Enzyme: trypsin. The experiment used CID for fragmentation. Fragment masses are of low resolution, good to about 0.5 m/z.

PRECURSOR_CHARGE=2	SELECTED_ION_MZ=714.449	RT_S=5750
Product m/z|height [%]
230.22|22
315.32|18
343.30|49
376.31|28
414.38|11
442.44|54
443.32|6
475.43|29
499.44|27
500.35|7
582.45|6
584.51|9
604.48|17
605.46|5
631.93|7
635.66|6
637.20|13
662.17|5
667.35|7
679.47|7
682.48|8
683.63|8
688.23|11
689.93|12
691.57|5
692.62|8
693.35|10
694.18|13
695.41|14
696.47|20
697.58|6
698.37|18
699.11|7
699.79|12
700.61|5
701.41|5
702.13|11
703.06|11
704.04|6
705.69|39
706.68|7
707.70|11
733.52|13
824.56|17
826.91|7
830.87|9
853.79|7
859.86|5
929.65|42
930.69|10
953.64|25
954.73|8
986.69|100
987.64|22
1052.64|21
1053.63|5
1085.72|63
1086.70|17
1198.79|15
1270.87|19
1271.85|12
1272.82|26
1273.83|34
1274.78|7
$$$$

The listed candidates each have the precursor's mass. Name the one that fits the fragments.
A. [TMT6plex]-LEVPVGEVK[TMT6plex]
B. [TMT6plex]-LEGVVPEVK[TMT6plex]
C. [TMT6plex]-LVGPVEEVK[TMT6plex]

C, which is [TMT6plex]-LVGPVEEVK[TMT6plex].

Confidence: 0.99
Fragment assignments: y1+ at 376.31; y2+ at 475.43; y3+ at 604.48; y4+ at 733.52; y6+ at 929.65; y7+ at 986.69; y8+ at 1085.72; b1+ at 343.30; b2+ at 442.44; b3+ at 499.44; b5+ at 695.41; b6+ at 824.56; b7+ at 953.64; b8+ at 1052.64; a1+ at 315.32; a2+ at 414.38; prec-H2O++ at 705.69; b2+ isotope at 443.32; b3+ isotope at 500.35; y3+ isotope at 605.46; y6+ isotope at 930.69; b7+ isotope at 954.73; y7+ isotope at 987.64; b8+ isotope at 1053.63; y8+ isotope at 1086.70